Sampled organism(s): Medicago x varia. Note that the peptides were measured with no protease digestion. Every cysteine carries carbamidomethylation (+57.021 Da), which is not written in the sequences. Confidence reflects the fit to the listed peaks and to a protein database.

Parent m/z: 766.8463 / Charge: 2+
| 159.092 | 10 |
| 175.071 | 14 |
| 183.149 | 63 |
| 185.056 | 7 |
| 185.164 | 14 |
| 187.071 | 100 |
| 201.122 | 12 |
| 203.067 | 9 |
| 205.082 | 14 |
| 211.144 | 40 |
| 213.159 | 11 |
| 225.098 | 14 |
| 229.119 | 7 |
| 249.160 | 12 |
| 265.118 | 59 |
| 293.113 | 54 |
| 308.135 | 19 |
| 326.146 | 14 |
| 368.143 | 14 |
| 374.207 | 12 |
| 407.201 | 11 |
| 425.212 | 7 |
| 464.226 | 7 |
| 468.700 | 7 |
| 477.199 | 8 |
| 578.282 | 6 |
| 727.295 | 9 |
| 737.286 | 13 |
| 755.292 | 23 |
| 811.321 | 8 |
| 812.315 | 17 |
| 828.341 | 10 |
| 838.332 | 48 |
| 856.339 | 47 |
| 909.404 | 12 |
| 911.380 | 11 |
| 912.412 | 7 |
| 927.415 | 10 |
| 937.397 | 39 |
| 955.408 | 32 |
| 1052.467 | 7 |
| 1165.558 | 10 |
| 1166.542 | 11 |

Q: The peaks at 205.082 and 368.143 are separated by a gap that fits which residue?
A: That is a gap of 163.061, so it matches tyrosine (Y) (residue mass 163.063).

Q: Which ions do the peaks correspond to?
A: 175.071 a2; 183.149 int. PI-CO; 185.056 b2-H2O; 187.071 y2-H2O; 201.122 int. TV; 203.067 b2; 205.082 y2; 211.144 int. PI; 225.098 int. SH; 265.118 int. YE-CO; 293.113 int. YE; 308.135 int. SHT-H2O; 326.146 int. SHT; 368.143 y3; 374.207 int. PIY; 425.212 int. VSHT; 578.282 y5; 737.286 b8-H2O; 755.292 b8; 838.332 b9-H2O; 856.339 b9; 927.415 a10; 937.397 b10-H2O; 955.408 b10; 1052.467 b11; 1165.558 b12

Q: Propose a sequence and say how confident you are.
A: DSGDGVSHTVPIYEG
Probability correct: 99%
Alternative assignments: -

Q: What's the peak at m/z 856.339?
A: What appears at m/z 856.339 is b9, namely the first 9 residues (DSGDGVSHT), charge 1+.

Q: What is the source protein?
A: Actin 2 (H6W451, Medicago sativa), residues 156 to 170; it is shared, with other genes numbering 16.